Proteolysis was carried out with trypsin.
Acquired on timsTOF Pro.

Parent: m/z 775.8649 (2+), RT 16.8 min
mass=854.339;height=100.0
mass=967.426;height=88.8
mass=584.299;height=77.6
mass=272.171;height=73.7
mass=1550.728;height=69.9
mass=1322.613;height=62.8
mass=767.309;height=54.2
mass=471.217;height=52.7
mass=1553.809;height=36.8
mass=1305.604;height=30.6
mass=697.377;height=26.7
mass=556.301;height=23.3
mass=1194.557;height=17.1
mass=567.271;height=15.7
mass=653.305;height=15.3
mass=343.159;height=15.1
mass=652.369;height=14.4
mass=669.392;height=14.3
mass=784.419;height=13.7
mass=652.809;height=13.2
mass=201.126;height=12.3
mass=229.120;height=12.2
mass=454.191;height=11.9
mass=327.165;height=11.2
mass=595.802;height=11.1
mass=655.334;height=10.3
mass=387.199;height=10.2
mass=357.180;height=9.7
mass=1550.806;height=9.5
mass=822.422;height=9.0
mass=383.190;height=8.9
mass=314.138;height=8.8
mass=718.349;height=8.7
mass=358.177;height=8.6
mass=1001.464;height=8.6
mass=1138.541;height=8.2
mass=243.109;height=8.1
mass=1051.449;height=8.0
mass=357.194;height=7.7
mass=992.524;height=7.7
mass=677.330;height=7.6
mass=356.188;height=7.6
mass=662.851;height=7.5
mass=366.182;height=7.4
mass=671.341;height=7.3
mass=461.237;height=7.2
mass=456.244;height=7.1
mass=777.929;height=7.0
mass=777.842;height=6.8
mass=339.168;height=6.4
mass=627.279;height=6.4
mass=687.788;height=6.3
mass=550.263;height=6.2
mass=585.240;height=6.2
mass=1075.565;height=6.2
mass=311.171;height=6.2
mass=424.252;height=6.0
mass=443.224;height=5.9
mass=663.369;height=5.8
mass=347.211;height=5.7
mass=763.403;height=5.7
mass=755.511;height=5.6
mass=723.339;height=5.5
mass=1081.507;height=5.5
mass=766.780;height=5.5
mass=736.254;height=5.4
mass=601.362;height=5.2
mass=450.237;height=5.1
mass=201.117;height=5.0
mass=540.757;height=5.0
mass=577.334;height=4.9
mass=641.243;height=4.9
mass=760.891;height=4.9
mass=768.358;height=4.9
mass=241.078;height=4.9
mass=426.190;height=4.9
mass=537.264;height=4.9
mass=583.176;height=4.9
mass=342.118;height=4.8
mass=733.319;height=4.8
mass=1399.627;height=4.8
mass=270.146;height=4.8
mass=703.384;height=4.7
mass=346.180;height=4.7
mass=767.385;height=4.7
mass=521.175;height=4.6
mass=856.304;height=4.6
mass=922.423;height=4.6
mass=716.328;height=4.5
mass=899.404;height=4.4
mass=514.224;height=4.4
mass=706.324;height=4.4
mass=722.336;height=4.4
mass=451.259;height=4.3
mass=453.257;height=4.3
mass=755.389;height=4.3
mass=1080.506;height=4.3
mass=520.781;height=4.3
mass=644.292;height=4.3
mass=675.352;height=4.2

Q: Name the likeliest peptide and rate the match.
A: DIQGGILSGC(cam)YDPR
Probability correct: 0.99
Other possibilities: none in contention

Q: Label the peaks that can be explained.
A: 272.171 (y2) | 387.199 (y3) | 550.263 (y4) | 767.309 (y6) | 854.339 (y7) | 967.426 (y8) | 1080.506 (y9) | 540.757 (y9^2+) | 1194.557 (y11) | 1322.613 (y12) | 718.349 (y13^2+) | 229.120 (b2) | 357.180 (b3) | 471.217 (b5) | 584.299 (b6) | 697.377 (b7) | 784.419 (b8) | 1001.464 (b10) | 1305.604 (y12-NH3) | 652.809 (y12-H2O^2+) | 653.305 (y12-NH3^2+) | 339.168 (b3-H2O) | 454.191 (b5-NH3) | 567.271 (b6-NH3) | 767.385 (b8-NH3) | 201.126 (a2) | 443.224 (a5) | 669.392 (a7) | 1550.728 (parent) | 243.109 (internal-QGG) | 356.188 (internal-IQGG) | 1081.507 (y9 13C)

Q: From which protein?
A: Uncharacterized protein YIL067C (YIL067C, P40514), residues 303 to 316.

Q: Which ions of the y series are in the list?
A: y2, y3, y4, y6, y7, y8, y9, y11, y12 and y13.